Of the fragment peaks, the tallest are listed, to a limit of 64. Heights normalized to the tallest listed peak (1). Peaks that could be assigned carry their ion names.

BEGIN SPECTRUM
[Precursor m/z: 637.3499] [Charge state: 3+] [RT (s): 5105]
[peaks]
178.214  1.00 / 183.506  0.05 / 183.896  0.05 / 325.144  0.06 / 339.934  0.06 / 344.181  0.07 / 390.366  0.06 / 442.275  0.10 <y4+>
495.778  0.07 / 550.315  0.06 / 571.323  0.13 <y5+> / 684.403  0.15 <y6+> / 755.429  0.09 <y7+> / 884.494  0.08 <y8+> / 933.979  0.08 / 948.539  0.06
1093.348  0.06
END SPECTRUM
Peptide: LNESK(gg)LVQEALEAVPR
Match confidence: 0.90
Other candidates: none found
Theoretical neutral mass: 1909.0269 Da
Share of listed intensity explained: 24%
Bonds covered: 5 of 15
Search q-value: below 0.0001
Protein: Periodic tryptophan protein 2 homolog (PWP2, Q15269)
Residues: 769-784
Observed mass: 1909.028 Da
Residues whose order the peaks leave open: L1-Q8, A13-R16

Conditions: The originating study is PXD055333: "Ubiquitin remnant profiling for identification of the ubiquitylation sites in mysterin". Sample origin: Homo sapiens. The sample: strain: HEK293T; material: cells; genotype: mysterin ATPase mutant (K2426A/K2775A) overexpression; extract: K-ε-GG ubiquitin remnant peptide enrichment. The peptides result from digestion with trypsin. Acquisition: HCD on Orbitrap Fusion Lumos.